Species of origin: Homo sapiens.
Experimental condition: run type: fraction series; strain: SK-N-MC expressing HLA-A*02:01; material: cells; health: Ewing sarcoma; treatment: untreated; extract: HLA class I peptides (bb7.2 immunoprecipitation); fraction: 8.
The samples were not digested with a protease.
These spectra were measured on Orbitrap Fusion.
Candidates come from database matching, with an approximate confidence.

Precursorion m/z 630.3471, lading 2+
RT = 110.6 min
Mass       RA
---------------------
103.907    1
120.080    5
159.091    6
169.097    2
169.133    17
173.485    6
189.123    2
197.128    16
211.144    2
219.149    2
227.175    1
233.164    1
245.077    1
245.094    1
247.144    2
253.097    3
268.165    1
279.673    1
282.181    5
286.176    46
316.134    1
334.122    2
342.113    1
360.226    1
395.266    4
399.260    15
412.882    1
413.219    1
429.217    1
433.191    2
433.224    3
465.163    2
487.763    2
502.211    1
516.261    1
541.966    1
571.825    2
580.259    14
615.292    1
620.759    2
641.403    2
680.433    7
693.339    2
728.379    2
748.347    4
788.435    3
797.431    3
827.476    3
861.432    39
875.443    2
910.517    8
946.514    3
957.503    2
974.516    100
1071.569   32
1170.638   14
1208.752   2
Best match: FVWM[Oxidation]PALLPVA
Certainty: near certain
Modifications: oxidation on M4 | Theoretical neutral mass: 1258.6784 Da | Bond coverage: 8 of 10 | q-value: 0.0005 | Protein match: Protein CutA (CUTA, O60888) | Protein positions: 21-31 | Neutral mass: 1258.680 Da | Stretches of unproven order: F1-V2, P5-A6
Peak identities: 120.080: F immonium, 159.091: W immonium, 169.097: int. PA, 169.133: int. PV-CO, 189.123: y2, 197.128: int. PV, 211.144: int. LP, 219.149: a2, 227.175: int. LL, 245.094: int. M[Oxidation]P, 247.144: b2, 268.165: y3-H2O, 282.181: int. PAL, 286.176: y3, 316.134: int. M[Oxidation]PA, 334.122: int. WM[Oxidation], 395.266: int. PALL, 399.260: y4, 429.217: int. M[Oxidation]PAL, 433.191: int. VWM[Oxidation], 433.224: b3, 502.211: int. WM[Oxidation]PA, 516.261: b4-CH4SO, 580.259: b4, 680.433: y7, 748.347: b6, 797.431: b7-CH4SO, 827.476: y8, 861.432: b7, 910.517: b8-CH4SO, 974.516: b8, 1071.569: b9, 1170.638: b10